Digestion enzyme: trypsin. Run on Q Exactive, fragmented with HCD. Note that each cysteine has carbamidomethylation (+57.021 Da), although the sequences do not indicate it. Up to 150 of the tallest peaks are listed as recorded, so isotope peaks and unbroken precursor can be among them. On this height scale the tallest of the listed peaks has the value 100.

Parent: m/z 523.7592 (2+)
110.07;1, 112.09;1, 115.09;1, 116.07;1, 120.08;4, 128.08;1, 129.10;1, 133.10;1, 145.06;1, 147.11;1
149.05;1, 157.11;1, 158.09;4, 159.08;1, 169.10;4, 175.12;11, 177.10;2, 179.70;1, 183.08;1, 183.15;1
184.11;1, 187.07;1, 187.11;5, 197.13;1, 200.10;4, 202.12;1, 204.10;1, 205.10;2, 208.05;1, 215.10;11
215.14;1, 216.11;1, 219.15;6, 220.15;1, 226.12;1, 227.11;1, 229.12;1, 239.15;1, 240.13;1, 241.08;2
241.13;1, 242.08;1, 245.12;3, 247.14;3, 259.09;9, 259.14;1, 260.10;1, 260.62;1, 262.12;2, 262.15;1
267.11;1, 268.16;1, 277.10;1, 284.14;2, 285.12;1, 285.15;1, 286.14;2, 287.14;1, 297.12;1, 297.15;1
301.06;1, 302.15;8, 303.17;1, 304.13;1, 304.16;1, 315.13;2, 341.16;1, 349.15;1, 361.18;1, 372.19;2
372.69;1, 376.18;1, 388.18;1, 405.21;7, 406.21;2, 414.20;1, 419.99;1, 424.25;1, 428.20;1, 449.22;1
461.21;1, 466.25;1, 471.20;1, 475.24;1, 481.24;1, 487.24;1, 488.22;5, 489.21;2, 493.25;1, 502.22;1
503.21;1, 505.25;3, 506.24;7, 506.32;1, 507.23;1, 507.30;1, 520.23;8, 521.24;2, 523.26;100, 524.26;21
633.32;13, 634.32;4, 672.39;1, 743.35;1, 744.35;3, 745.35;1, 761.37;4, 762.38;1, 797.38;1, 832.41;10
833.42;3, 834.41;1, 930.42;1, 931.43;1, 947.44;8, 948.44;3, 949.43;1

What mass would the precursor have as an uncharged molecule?
Neutral mass: 1045.504 Da; formula: (m/z − 1.00728) × 2.

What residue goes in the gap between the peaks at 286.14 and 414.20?
The spacing comes out at 128.06. That corresponds to glutamine (Q), residue mass 128.06.

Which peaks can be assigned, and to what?
- 175.12: y1 +R
- 304.16: y2 +E
- 405.21: y3 +T
- 520.23: y4 +D
- 260.62: y4^2
- 633.32: y5 +I
- 761.37: y6 +Q
- 832.41: y7 +A
- 947.44: y8 +D
- 215.10: b2 +VD
- 286.14: b3 +A
- 414.20: b4 +Q
- 743.35: b7 +IDT
- 157.11: y1-18
- 158.09: y1-17
- 388.18: y3-17
- 502.22: y4-18
- 503.21: y4-17
- 744.35: y6-17
- 372.19: y6-18^2
- 930.42: y8-17
- 187.11: a2
- 159.08: internal DA-28
- 187.07: internal DA
- 200.10: internal AQ
- 229.12: internal ID
- 315.13: internal DAQ
- 112.09: immonium R-17
- 216.11: b2 iso1
- 372.69: y6-18^2 iso1
- 406.21: y3 iso1
- 521.24: y4 iso1
- 634.32: y5 iso1
- 762.38: y6 iso1
- 833.42: y7 iso1
- 931.43: y8-17 iso1
- 948.44: y8 iso1

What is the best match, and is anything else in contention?
VDAQIDTER
Estimated confidence: 0.99
Alternatives: none close

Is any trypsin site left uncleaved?
No, none.

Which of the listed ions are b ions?
b2, b3, b4 and b7.